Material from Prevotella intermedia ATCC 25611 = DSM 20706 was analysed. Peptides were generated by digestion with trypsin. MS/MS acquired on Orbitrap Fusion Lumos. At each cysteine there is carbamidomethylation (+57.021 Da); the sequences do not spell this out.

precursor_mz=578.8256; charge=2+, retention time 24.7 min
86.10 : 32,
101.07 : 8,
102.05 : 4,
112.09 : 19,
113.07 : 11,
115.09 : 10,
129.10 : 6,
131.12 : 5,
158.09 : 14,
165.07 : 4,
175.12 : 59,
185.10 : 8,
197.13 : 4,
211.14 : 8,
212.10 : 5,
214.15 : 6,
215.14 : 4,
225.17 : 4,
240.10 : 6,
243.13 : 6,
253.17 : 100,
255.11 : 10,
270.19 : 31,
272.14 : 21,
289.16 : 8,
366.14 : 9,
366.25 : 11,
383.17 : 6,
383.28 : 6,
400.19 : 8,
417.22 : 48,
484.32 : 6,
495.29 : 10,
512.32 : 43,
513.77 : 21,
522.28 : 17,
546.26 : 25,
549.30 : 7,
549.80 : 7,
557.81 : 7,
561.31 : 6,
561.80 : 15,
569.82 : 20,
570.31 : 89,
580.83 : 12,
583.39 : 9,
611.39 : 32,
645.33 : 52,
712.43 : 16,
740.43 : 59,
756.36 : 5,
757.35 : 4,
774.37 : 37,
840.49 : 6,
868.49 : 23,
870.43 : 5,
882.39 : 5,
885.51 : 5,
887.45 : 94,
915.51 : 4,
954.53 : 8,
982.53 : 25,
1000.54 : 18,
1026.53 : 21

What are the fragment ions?
y1 +R 175.12
y2 +N 289.16
y3 +Q 417.22
y4 +E 546.26
y5 +V 645.33
y6 +E 774.37
y7 +L 887.45
y8++ +R 522.28
b2 +IR 270.19
b3 +L 383.28
b4 +E 512.32
b5 +V 611.39
b6 +E 740.43
b7 +Q 868.49
b8 +N 982.53
y1-NH3 158.09
y2-NH3 272.14
y3-NH3 400.19
y6-H2O 756.36
y6-NH3 757.35
y7-NH3 870.43
y8-NH3 1026.53
y8-NH3++ 513.77
b2-NH3 253.17
b3-NH3 366.25
b4-NH3 495.29
a4 484.32
a5 583.39
a6 712.43
a7 840.49
a8 954.53
precursor-H2O++ 569.82
precursor-NH3++ 570.31
int. LE-CO 215.14
int. LE 243.13
imm. L/I 86.10
imm. Q 101.07
imm. E 102.05
imm. R-NH3 112.09

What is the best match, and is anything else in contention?
IRLEVEQNR
Match confidence: 0.99

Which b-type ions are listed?
b2, b3, b4, b5, b6, b7 and b8.

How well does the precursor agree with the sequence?
Error in ppm: +0.5 (calculated m/z 578.8253).